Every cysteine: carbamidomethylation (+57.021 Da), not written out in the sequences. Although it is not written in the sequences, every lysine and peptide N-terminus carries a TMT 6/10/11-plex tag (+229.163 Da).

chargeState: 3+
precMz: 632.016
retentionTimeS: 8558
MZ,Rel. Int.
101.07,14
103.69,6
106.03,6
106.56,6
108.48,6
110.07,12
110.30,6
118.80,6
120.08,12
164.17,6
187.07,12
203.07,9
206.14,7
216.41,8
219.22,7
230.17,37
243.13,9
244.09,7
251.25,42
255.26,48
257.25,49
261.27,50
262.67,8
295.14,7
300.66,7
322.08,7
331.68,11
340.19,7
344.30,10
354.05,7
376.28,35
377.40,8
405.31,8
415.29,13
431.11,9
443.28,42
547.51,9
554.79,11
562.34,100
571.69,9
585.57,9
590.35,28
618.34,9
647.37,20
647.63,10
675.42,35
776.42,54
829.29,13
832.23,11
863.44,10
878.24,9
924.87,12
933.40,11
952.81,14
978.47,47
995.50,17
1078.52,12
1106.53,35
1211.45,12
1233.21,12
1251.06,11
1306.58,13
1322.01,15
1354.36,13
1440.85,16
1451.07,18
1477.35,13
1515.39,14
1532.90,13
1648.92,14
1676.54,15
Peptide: NVFGESDQLIGEK
Chance of being right: 99%
Alternatives: none close
Elemental formula: C78[13C]8H138N18[15N]2O27
Calculated monoisotopic mass: 1893.0249 Da
Matched intensity: 40%
Backbone bonds with an ion: 10 of 12
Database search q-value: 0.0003
Measured neutral mass: 1893.026 Da
Residues whose order the peaks leave open: N1-V2, G11-E12
Fragment assignments: 376.28 -> y(1) | 562.34 -> y(3) | 675.42 -> y(4) | 443.28 -> b(2) | 590.35 -> b(3) | 647.37 -> b(4) | 776.42 -> b(5) | 863.44 -> b(6) | 978.47 -> b(7) | 1106.53 -> b(8) | 415.29 -> a(2) | 101.07 -> imm(Q) | 120.08 -> imm(F) | 230.17 -> tag ion

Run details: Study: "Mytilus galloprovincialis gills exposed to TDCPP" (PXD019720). Organism: Mytilus galloprovincialis. Sample details: run type: fraction series; material: gills; mixed conditions: control, solvent control (acetone) and TDCPP 10 µg/L at 7 and 28 days; extract: high pH reversed-phase peptide fraction; fraction: fraction 4. Proteins were subjected to digestion with trypsin. The measurements were made on LTQ Orbitrap Elite.